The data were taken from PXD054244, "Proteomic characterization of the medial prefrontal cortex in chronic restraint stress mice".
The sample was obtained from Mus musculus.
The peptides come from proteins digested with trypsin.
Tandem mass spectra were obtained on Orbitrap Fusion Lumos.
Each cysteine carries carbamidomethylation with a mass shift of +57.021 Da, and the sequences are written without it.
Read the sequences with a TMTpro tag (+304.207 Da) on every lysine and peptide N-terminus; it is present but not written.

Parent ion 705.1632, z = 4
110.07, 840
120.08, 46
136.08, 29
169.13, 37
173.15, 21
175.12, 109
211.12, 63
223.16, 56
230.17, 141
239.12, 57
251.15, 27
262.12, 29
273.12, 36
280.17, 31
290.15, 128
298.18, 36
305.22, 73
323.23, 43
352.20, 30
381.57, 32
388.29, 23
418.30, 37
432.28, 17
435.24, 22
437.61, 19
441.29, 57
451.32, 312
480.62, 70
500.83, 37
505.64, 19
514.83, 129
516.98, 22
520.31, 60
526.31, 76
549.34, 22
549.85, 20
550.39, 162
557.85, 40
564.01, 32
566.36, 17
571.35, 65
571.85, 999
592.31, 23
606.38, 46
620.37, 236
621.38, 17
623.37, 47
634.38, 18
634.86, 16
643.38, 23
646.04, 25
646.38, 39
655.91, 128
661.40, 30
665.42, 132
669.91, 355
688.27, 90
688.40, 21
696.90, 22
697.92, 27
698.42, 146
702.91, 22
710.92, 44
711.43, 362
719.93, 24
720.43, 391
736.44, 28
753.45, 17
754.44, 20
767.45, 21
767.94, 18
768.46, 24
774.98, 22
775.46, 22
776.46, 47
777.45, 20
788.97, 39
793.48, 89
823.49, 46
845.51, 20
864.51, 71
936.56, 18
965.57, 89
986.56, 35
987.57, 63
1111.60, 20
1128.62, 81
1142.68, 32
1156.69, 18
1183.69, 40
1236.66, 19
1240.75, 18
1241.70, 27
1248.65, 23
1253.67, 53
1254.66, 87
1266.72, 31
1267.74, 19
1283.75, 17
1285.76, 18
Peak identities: y1 +K (451.32); y2 +V (550.39); y3 +D (665.42); y4 +Q (793.48); y5 +A (864.51); y6 +T (965.57); y7 +Y (1128.62); y8 +I (1241.70); b3^2 +KGS (441.29); b4^2 +F (514.83); b5 +N (1142.68); b5^2 (571.85); b6^2 +P (620.37); b7^2 +V (669.91); b8^2 +T (720.43); b9^2 +H (788.97); b9^3 (526.31); b10^2 +I (845.51); b10^3 (564.01); y4-18 (775.46); y4-17 (776.46); y7-17 (1111.60); b3-18^2 (432.28); b7-17^2 (661.40); b8-18^2 (711.43); internal TH-28 (211.12); internal HI-28 (223.16); internal TH (239.12); internal HI (251.15); internal FN (262.12); internal PVT-18 (280.17); internal PVT (298.18); internal THI (352.20); internal PVTH (435.24); H immonium (110.07); F immonium (120.08); Y immonium (136.08); tag ion (305.22)
Likeliest peptide: KGSFNPVTHIYTAQDVK (firm, 99%)
Explained intensity: 68%
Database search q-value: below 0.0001
Organism: Mus musculus
Measured neutral mass: 2816.624 Da
Stretches of unproven order: K1-S3